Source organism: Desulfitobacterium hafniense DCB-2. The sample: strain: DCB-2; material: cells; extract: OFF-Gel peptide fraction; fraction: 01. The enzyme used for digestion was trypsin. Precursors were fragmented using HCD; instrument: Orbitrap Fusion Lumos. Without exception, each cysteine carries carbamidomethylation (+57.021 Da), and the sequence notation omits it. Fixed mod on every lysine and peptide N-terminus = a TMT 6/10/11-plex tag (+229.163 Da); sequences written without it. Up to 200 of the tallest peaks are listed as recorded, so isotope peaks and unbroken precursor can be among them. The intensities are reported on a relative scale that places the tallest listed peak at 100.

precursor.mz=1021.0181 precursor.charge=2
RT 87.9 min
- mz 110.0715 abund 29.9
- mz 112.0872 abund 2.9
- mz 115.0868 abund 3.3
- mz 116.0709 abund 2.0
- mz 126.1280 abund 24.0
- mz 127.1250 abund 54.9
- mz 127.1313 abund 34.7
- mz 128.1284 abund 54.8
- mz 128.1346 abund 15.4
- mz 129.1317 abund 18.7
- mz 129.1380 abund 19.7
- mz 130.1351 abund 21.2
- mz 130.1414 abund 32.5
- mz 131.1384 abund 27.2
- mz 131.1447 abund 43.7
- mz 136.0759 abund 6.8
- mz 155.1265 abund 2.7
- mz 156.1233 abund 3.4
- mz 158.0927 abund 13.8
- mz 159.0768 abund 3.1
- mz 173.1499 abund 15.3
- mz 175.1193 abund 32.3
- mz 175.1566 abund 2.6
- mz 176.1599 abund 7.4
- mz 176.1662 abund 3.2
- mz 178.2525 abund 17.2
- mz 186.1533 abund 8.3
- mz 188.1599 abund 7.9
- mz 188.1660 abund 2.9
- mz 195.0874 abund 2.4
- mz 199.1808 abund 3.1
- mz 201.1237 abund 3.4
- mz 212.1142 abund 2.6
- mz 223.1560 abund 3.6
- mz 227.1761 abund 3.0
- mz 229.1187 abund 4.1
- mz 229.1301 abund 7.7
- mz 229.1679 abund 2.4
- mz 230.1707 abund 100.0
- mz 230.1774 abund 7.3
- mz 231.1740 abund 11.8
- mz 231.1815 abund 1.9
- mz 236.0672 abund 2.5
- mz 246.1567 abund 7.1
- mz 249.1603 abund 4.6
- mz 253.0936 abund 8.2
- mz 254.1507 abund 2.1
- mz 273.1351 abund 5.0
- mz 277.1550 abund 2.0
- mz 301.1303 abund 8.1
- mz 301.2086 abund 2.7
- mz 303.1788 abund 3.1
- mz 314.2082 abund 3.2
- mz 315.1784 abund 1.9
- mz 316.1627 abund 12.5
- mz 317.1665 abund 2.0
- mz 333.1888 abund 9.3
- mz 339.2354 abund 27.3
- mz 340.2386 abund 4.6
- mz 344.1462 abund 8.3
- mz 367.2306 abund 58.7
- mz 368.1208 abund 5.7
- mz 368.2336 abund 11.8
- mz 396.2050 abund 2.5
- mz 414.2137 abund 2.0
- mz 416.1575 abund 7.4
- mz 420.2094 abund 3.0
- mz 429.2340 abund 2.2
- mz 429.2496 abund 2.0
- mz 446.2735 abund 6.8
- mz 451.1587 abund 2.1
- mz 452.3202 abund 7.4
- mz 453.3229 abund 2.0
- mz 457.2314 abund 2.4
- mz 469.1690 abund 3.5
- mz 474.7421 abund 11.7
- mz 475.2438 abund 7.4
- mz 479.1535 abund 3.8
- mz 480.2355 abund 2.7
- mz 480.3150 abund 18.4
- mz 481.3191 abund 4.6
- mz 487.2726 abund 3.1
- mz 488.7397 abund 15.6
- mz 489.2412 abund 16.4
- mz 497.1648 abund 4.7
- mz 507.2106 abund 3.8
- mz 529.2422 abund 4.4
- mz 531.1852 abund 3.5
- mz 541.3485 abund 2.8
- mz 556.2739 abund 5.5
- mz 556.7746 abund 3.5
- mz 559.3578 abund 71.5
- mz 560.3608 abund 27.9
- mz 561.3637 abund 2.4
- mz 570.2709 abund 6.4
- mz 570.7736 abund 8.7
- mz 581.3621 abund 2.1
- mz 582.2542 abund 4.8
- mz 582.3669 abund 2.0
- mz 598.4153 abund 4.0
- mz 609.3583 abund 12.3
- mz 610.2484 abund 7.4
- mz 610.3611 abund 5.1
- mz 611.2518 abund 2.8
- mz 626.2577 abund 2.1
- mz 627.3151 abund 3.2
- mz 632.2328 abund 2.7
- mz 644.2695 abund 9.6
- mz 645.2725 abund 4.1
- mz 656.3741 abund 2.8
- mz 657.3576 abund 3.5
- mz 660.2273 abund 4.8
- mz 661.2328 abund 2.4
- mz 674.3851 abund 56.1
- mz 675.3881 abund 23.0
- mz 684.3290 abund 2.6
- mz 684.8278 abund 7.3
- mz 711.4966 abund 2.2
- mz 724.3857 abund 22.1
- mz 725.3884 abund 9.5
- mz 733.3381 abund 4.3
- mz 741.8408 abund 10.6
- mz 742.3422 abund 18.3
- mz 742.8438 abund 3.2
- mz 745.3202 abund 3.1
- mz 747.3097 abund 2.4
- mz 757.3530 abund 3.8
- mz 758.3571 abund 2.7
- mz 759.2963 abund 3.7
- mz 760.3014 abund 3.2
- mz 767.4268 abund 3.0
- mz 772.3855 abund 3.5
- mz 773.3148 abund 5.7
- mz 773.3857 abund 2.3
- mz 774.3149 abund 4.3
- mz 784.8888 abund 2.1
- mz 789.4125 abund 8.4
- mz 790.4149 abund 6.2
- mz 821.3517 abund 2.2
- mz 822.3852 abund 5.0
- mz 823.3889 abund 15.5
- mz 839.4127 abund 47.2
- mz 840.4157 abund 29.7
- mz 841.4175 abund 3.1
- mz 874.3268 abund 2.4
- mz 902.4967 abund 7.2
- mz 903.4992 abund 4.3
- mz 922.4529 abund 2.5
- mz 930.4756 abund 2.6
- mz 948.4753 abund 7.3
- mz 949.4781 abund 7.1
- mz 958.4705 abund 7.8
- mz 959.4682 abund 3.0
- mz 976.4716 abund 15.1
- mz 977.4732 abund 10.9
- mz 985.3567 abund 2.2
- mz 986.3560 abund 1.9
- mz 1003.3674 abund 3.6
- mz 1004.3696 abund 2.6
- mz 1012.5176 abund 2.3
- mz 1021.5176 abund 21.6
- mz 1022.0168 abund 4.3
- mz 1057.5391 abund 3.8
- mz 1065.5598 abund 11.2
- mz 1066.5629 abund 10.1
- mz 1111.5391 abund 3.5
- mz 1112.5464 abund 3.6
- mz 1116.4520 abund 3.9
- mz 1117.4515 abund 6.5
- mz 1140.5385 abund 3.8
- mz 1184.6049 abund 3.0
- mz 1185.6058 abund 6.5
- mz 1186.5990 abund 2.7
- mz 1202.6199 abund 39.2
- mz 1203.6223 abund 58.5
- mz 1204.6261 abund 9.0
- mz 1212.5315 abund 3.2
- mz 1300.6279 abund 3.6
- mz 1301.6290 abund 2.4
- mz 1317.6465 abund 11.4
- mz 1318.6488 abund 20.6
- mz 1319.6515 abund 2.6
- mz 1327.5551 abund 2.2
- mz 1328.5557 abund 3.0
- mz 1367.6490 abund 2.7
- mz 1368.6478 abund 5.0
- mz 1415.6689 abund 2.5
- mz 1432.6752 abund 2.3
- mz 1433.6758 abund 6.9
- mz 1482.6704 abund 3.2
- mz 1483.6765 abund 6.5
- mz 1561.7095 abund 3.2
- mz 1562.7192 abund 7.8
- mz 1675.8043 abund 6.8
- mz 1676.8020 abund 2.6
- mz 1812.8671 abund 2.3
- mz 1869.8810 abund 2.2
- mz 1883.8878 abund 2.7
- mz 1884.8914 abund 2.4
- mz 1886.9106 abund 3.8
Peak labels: y1 at 175.1193, y2 at 246.1567, y3 at 333.1888, y4 at 446.2735, y5 at 559.3578, y6 at 674.3851, y7 at 789.4125, y8 at 902.4967, y9 at 1065.5598, y10 at 1202.6199, y11 at 1317.6465, y12 at 1432.6752, y13 at 1561.7095, b1 at 367.2306, b2 at 480.3150, b3 at 609.3583, b4 at 724.3857, b5 at 839.4127, b6 at 976.4716, b7++ at 570.2709, b9 at 1367.6490, b9++ at 684.3290, b10 at 1482.6704, b10++ at 741.8408, y1-NH3 at 158.0927, y2-NH3 at 229.1301, y3-H2O at 315.1784, y3-NH3 at 316.1627, y4-NH3 at 429.2496, y5-H2O at 541.3485, y6-H2O at 656.3741, y6-NH3 at 657.3576, y7-NH3 at 772.3855, y10-H2O at 1184.6049, y11-NH3 at 1300.6279, a1 at 339.2354, a2 at 452.3202, a3 at 581.3621, a6 at 948.4753, int SA at 159.0768, int LL-CO at 199.1808, int LS at 201.1237, int LL at 227.1761, int ID at 229.1187, int YI-CO at 249.1603, int DH at 253.0936, int HY-CO at 273.1351, int YI at 277.1550, int HY at 301.1303, int LLS at 314.2082, int IDD at 344.1462, int DDH at 368.1208, int HYI at 414.2137, int DHY at 416.1575, int DLLS at 429.2340, int IDDL at 457.2314, int EDDH at 497.1648, int YIDD at 507.2106, int DHYI at 529.2422, int DDHY at 531.1852, Imm-H at 110.0715, Imm-R-NH3 at 112.0872, Imm-Y at 136.0759, intact tag at 230.1707, reporter at 126.1280, reporter at 127.1250, reporter at 127.1313, reporter at 128.1284, reporter at 128.1346, reporter at 129.1317, reporter at 129.1380, reporter at 130.1351, reporter at 130.1414, reporter at 131.1384, reporter at 131.1447, intact tag iso1 at 231.1740, y3-NH3 iso1 at 317.1665, a1 iso1 at 340.2386, b1 iso1 at 368.2336, a2 iso1 at 453.3229, b2 iso1 at 481.3191, y5 iso1 at 560.3608, y5 iso2 at 561.3637, b7++ iso1 at 570.7736, b3 iso1 at 610.3611, y6 iso1 at 675.3881, b4 iso1 at 725.3884, b10++ iso1 at 742.3422, b10++ iso2 at 742.8438, y7-NH3 iso1 at 773.3857, y7 iso1 at 790.4149, b5 iso1 at 840.4157, b5 iso2 at 841.4175, y8 iso1 at 903.4992, a6 iso1 at 949.4781, b6 iso1 at 977.4732, y9 iso1 at 1066.5629, y11-NH3 iso1 at 1301.6290
Candidates:
#1 HIEDDHYIDDLLSAR (99%)
Mods: only the fixed ones | Chemical formula: C86[13C]4H138N23[15N]O30 | Backbone bonds with an ion: 14 of 14 | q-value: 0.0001